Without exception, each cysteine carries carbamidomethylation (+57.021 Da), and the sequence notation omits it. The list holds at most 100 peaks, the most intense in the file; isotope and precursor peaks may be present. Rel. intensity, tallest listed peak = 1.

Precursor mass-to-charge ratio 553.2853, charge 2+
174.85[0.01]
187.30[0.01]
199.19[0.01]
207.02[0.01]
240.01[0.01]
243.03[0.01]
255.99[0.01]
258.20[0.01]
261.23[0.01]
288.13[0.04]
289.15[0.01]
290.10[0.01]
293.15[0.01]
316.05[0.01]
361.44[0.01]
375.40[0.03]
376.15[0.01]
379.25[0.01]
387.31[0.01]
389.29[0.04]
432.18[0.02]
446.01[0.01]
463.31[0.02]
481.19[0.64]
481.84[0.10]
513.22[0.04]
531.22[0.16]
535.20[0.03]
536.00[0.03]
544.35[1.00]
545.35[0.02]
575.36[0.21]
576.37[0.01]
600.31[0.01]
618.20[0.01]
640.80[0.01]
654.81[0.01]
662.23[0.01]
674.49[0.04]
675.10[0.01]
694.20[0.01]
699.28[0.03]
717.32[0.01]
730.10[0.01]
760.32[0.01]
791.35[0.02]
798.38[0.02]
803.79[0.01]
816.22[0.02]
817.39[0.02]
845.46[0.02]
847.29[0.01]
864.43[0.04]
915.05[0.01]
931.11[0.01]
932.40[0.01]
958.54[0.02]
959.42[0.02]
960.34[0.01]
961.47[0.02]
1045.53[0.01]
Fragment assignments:
389.29: y3 +VDR
575.36: y5 +SV
288.13: y5++
674.49: y6 +V
864.43: y7 +W(kyn)
481.19: y8++ +P
531.22: b5
513.22: b5-H2O
699.28: b7-H2O
544.35: prec-H2O++
576.37: y5 isotope
Match: GSPW(kyn)VSVVDR
Match probability: 0.90
Precursor mass error: -0.3 ppm
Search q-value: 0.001
Protein's organism: Homo sapiens
Observed mass: 1104.556 Da

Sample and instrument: The sample under study is from Homo sapiens. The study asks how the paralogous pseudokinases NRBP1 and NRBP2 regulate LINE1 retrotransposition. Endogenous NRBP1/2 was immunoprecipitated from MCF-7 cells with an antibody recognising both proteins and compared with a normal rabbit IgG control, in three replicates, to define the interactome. Sample conditions: strain: MCF-7; material: cells; extract: immunoprecipitate, in-gel trypsin digest. The proteins were cleaved with trypsin. Low-resolution MS/MS; allow 0.5 m/z on fragment masses.